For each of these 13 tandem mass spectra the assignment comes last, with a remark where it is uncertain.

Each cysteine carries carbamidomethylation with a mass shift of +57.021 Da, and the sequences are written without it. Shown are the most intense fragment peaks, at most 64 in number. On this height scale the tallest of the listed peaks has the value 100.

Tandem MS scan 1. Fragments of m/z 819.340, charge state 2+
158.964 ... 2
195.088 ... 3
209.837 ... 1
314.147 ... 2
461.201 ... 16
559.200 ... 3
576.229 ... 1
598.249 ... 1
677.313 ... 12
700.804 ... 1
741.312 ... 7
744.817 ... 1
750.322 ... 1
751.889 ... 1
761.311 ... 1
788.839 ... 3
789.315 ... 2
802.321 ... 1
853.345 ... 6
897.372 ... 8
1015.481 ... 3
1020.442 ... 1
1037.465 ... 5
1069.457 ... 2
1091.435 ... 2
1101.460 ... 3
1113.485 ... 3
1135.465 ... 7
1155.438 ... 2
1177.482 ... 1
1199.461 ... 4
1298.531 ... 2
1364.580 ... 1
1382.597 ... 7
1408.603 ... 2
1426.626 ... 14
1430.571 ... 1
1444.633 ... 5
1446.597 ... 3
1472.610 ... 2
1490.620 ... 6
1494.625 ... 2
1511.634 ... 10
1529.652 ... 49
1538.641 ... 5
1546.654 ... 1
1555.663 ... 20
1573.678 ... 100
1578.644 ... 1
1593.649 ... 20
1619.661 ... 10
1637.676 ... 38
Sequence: none found
Observed mass: 1636.665 Da

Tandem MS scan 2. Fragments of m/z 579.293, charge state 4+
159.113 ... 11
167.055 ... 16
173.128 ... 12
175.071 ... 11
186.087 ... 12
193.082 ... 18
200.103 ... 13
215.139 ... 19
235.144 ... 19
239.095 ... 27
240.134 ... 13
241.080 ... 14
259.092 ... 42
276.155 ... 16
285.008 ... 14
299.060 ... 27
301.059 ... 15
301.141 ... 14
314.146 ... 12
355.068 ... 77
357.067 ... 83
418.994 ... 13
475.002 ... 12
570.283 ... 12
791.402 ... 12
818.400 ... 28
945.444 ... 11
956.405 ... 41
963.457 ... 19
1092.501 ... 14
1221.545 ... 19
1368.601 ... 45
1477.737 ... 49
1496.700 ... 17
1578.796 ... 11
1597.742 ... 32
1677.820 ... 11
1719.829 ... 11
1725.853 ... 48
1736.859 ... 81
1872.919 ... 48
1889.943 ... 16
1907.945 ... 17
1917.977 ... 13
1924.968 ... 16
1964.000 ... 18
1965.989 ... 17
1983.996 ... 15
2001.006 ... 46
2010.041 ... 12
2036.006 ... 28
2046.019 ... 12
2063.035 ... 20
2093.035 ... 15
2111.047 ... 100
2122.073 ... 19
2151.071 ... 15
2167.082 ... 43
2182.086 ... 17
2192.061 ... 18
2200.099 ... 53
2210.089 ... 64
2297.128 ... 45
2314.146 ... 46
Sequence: not identified
Observed mass: 2313.143 Da

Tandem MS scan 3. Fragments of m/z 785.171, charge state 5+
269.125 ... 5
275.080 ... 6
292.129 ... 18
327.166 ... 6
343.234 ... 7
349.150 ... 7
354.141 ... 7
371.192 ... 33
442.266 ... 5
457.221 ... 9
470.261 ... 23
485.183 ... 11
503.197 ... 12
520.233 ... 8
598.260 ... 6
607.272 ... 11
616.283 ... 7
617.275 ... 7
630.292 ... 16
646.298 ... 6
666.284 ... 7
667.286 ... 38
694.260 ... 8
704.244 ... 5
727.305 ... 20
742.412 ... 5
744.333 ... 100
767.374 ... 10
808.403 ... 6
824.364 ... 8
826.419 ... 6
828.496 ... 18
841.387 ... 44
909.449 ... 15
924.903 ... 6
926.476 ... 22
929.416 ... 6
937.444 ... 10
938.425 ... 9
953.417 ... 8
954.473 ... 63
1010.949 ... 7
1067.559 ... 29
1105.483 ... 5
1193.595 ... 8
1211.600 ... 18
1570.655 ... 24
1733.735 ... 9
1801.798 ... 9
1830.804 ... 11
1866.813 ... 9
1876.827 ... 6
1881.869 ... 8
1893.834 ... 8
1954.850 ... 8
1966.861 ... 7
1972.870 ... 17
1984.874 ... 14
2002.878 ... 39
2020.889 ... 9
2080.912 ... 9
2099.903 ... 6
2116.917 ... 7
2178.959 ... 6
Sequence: no confident match
Observed mass: 3920.819 Da

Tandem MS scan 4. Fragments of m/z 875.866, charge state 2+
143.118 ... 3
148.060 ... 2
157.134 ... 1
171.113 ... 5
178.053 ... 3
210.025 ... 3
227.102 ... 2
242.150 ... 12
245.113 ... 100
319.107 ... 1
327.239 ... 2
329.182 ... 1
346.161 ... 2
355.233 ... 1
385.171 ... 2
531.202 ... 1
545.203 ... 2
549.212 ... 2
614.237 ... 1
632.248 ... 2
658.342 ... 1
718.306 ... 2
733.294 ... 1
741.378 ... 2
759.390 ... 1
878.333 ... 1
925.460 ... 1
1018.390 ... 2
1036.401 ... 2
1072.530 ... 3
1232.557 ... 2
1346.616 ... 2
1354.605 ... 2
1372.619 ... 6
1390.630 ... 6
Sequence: GIAISDTTTT(+79.97)FCGTPE
Match confidence: 0.45
Other possibilities: GIAISDTTT(+79.97)TFCGTPE 0.40; GIAISDTTTTFCGT(+79.97)PE 0.10
Localization is not certain.
Observed mass: 1749.717 Da
Assignments for the first candidate: 245.11: y2; 242.15: b3; 171.11: b2; 143.12: a2; 741.38: b8-H2O; 327.24: a4; 227.10: y2-H2O; 148.06: y1; 346.16: y3; 545.20: y5-H2O; 385.17: y4-H2O; 658.34: b7; 355.23: b4; 759.39: b8; 319.11: internal CGT

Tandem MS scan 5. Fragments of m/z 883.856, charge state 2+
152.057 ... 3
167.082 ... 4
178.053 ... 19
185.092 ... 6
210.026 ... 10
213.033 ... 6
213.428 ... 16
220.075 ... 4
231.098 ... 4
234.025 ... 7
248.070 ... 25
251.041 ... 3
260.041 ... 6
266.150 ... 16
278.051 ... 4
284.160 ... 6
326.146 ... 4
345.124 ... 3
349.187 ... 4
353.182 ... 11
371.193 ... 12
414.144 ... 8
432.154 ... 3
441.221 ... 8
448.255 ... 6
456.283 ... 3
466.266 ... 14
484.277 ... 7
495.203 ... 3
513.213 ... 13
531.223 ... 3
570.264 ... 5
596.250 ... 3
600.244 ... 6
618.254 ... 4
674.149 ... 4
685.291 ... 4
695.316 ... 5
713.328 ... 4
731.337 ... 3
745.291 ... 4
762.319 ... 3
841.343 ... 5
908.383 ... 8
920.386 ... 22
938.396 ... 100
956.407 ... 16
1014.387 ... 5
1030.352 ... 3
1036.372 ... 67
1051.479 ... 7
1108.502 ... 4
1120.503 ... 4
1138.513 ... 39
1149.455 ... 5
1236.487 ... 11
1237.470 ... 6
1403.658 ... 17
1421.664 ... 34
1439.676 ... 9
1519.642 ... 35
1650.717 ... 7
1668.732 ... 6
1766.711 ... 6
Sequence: SCPSVSIPSS(+79.97)DEHRE
Match confidence: 0.60
Other possibilities: SCPSVSIPS(+79.97)SDEHRE 0.35
Localization is not certain.
Observed mass: 1765.697 Da
Assignments for the first candidate: 938.40: y8-H3PO4; 1036.37: y8; 1138.51: y10-H3PO4; 1519.64: y13; 1421.66: y13-H3PO4; 248.07: b2; 266.15: internal PSV-H2O; 513.21: b5-H2O; 371.19: internal PSVS; 1236.49: y10; 414.14: b4-H2O; 441.22: y3; 1051.48: y9-H3PO4; 484.28: internal PSVSI; 284.16: internal PSV; 1766.71: precursor; 600.24: b6-H2O; 185.09: internal PS; 841.34: y7-H3PO4; 570.26: y4; 1149.46: y9; 618.25: b6; 713.33: b7-H2O; 167.08: internal PS-H2O; 220.08: a2; 685.29: y5; 531.22: b5; 731.34: b7; 345.12: b3; 432.15: b4

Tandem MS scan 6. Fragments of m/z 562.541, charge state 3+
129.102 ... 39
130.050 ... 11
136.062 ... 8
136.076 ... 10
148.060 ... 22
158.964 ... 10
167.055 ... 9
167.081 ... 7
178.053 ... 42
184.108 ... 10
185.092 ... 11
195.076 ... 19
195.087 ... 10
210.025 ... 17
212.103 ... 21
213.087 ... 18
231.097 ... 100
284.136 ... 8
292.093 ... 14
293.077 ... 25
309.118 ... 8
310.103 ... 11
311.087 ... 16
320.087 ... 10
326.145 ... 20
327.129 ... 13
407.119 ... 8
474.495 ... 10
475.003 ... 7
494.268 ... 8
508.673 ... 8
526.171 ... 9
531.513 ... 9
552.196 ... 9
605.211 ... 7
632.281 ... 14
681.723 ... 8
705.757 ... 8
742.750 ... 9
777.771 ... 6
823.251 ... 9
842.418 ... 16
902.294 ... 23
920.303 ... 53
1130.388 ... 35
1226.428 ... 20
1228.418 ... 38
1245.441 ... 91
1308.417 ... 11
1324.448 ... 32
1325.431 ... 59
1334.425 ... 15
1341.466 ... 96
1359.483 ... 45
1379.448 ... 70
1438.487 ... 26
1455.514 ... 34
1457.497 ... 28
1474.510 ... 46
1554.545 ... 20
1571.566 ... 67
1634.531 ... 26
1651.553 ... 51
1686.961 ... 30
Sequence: not identified
Observed mass: 1684.601 Da

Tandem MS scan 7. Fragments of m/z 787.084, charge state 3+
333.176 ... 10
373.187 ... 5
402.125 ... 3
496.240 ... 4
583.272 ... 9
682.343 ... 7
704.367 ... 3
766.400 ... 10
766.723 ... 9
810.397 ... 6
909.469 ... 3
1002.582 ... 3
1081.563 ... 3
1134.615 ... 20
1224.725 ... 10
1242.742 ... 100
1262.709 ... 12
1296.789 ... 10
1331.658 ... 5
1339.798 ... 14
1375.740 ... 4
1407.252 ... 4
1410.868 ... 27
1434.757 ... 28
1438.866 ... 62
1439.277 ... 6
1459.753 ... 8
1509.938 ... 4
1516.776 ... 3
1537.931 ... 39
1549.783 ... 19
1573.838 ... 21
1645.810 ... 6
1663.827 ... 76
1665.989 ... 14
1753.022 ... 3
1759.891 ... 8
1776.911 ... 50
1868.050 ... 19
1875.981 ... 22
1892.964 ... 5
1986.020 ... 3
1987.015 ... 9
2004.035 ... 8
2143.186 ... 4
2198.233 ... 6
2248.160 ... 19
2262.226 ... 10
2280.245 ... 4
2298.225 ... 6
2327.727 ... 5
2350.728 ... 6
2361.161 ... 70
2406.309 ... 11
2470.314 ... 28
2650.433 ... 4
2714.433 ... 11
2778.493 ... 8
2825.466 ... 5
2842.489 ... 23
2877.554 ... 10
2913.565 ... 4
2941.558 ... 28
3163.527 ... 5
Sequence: none found
Observed mass: 2358.230 Da

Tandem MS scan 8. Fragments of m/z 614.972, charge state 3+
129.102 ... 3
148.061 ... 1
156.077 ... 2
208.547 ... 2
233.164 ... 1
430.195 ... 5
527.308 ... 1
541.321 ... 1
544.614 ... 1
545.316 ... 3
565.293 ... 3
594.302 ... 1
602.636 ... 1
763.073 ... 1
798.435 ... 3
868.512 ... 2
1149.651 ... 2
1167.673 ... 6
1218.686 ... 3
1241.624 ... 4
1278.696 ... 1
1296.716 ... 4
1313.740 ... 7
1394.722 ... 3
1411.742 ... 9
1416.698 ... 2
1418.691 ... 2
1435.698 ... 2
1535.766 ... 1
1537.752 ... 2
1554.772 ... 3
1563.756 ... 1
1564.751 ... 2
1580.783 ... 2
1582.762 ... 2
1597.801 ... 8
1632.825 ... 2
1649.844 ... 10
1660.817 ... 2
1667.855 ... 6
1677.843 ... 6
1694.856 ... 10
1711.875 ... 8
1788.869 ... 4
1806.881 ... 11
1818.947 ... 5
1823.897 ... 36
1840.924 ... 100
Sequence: unidentified
Observed mass: 1841.894 Da

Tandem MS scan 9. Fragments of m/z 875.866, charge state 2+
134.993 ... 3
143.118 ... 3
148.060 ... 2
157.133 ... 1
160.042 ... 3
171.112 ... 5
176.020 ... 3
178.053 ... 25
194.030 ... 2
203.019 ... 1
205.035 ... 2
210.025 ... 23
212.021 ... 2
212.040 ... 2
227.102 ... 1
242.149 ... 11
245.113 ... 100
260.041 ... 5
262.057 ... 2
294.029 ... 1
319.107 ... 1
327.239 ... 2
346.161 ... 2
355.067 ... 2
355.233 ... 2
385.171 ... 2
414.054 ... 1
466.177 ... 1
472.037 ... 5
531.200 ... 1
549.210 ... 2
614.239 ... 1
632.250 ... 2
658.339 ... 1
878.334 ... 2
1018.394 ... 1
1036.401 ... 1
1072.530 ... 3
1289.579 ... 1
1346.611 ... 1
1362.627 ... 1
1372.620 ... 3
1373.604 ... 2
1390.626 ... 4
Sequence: GIAISDTTTT(+79.97)FCGTPE
Match confidence: 0.30
Other possibilities: GIAISDTTT(+79.97)TFCGTPE 0.25; GIAISDTT(+79.97)TTFCGTPE 0.25; GIAISDTTTTFCGT(+79.97)PE 0.05
Localization is not certain.
Observed mass: 1749.717 Da
Assignments for the first candidate: 245.11: y2; 242.15: b3; 171.11: b2; 143.12: a2; 355.23: b4; 346.16: y3; 327.24: a4; 385.17: y4-H2O; 148.06: y1; 227.10: y2-H2O; 466.18: internal FCGT; 319.11: internal CGT; 658.34: b7

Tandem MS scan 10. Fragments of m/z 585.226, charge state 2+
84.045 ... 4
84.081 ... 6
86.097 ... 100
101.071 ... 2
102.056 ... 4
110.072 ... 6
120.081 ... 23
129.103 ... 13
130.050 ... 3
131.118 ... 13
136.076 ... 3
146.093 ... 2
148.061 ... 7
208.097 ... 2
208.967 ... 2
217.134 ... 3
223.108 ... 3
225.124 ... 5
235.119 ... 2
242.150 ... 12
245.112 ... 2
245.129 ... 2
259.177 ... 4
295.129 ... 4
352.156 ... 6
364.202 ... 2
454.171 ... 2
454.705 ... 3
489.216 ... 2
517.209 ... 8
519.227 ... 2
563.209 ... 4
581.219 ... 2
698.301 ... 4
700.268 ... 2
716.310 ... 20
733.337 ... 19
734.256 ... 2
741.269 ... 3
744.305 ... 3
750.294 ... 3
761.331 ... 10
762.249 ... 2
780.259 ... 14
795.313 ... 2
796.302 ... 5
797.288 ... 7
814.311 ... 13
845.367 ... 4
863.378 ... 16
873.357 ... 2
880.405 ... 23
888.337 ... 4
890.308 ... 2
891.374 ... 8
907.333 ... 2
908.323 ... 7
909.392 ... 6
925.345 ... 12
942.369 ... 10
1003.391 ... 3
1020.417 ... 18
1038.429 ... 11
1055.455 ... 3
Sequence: none found
Observed mass: 1168.437 Da

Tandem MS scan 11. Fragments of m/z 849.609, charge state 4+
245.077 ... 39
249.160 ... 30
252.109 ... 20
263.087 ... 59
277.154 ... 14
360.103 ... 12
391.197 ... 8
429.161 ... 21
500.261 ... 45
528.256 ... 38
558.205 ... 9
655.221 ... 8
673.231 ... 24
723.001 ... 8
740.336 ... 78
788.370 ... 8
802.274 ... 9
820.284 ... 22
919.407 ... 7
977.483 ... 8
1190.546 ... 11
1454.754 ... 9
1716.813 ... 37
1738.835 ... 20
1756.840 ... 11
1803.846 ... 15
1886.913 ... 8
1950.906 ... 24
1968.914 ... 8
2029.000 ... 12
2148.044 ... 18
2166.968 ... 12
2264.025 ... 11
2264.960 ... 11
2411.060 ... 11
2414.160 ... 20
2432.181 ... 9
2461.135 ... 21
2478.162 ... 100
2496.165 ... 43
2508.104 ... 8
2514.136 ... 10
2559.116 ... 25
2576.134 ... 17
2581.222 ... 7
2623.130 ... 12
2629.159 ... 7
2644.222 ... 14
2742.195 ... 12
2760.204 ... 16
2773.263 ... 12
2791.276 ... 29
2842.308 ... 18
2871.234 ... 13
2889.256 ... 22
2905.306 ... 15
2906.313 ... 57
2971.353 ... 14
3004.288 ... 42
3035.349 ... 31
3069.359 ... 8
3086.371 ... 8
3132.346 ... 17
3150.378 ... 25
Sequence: LYNHPDVRAFLQM(+15.99)DSPKHQS(+79.97)DPSEDEDE
Match confidence: 0.85
Other possibilities: LYNHPDVRAFLQM(+15.99)DS(+79.97)PKHQSDPSEDEDE 0.10
Localization is not certain.
Intensity explained: 69%
Observed mass: 3394.407 Da
Assignments for the first candidate: 2478.16: b21-H3PO4; 740.34: b6; 263.09: y2; 2906.31: b25-H3PO4; 500.26: a4; 3004.29: b25; 245.08: y2-H2O; 528.26: b4; 1716.81: b14; 3035.35: b26-H3PO4; 249.16: a2; 2791.28: b24-H3PO4; 2559.12: b21-NH3; 3150.38: b27-H3PO4; 673.23: internal PSEDED; 2889.26: b24; 820.28: y7; 429.16: internal DPSE; 252.11: internal NH; 2148.04: b18-H2O; 2576.13: b21; 2760.20: b23; 1803.85: b15; 277.15: b2; 2871.23: b24-H2O; 360.10: internal DED; 2029.00: b17; 2742.20: b23-H2O; 558.21: internal PSEDE; 1454.75: b12; 802.27: y7-H2O; 391.20: b3

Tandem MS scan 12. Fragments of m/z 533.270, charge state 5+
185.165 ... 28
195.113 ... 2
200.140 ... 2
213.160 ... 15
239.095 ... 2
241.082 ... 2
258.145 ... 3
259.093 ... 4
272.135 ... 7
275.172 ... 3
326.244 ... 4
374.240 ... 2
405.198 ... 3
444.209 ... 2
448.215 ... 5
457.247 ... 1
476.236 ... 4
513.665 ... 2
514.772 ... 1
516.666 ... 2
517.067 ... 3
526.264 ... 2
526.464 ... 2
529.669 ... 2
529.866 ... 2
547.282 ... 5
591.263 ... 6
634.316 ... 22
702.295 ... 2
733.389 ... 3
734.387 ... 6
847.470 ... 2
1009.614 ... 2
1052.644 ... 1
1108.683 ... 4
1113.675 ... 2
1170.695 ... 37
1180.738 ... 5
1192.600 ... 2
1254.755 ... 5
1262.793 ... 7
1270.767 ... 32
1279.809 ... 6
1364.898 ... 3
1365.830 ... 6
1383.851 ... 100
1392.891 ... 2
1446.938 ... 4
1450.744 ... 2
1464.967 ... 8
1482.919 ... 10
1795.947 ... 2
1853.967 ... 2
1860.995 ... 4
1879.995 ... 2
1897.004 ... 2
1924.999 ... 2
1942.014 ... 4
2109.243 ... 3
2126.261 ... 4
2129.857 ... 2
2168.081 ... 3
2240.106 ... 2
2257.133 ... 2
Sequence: no confident match
Observed mass: 2661.314 Da

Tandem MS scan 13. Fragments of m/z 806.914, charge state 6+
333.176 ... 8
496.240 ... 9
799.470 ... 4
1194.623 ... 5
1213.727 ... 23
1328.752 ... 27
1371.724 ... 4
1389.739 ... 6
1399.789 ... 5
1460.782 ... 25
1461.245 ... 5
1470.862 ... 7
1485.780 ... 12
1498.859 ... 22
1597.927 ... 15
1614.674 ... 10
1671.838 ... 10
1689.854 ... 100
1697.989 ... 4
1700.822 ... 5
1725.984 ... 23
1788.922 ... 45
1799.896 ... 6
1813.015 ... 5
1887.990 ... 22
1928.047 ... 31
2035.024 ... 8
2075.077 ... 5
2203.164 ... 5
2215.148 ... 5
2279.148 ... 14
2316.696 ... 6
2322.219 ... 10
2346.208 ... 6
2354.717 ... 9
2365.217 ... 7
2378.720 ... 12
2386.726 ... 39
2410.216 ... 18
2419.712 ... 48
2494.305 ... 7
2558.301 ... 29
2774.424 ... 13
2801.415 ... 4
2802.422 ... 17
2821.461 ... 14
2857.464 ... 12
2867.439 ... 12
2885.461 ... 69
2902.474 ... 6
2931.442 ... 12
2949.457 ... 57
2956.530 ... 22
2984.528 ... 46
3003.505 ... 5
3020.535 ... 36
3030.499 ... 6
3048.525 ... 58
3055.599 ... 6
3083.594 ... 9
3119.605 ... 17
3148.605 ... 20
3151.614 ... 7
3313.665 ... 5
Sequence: no reliable match
Observed mass: 4835.440 Da

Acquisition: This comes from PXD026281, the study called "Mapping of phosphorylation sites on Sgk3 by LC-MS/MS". In terms of species, the sample is from Homo sapiens. Cleavage enzyme: Glu-C. MS used: Q Exactive. The peak lists were processed by MaxQuant, which moves fragments of known charge to their 1+ m/z.